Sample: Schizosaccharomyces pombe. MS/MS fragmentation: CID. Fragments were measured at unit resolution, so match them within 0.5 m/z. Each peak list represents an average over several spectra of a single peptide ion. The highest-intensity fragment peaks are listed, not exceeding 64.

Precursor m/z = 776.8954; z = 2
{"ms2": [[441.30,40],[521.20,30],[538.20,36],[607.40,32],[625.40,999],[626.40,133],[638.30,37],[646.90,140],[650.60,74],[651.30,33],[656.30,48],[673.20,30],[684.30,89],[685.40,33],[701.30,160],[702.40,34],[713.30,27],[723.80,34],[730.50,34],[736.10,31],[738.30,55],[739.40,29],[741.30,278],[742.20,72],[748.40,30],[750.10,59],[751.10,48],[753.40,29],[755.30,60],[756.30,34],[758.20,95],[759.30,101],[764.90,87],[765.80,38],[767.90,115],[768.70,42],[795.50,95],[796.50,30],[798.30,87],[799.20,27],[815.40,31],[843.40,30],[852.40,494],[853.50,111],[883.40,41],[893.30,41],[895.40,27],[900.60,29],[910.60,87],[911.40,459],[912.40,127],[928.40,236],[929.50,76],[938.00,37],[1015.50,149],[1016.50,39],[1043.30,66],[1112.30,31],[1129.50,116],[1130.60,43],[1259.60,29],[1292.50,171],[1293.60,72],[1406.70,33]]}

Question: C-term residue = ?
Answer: K (lysine).

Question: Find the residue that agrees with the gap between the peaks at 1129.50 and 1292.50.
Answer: The residue matching the gap of 163.00 is tyrosine (Y), residue mass 163.06.

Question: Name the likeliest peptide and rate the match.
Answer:
1. FIYNYGGIPSFFK 99%

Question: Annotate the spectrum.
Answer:
441.30  y3
521.20  b4-17
538.20  b4
625.40  y5
626.40  y5 iso1
646.90  y11^2
673.20  a5
684.30  b5-17
685.40  b5-17 iso1
701.30  b5
702.40  b5 iso1
738.30  y6
739.40  y6 iso1
741.30  b6-17
742.20  b6-17 iso1
758.20  b6
767.90  precursor-18^2
795.50  y7
796.50  y7 iso1
798.30  b7-17
799.20  b7-17 iso1
815.40  b7
852.40  y8
853.50  y8 iso1
911.40  b8-17
912.40  b8-17 iso1
928.40  b8
929.50  b8 iso1
1015.50  y9
1016.50  y9 iso1
1129.50  y10
1130.60  y10 iso1
1259.60  b11
1292.50  y11
1293.60  y11 iso1
1406.70  b12

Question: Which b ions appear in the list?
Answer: b4, b5, b6, b7, b8, b11 and b12.

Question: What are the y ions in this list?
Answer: y3, y5, y6, y7, y8, y9, y10 and y11.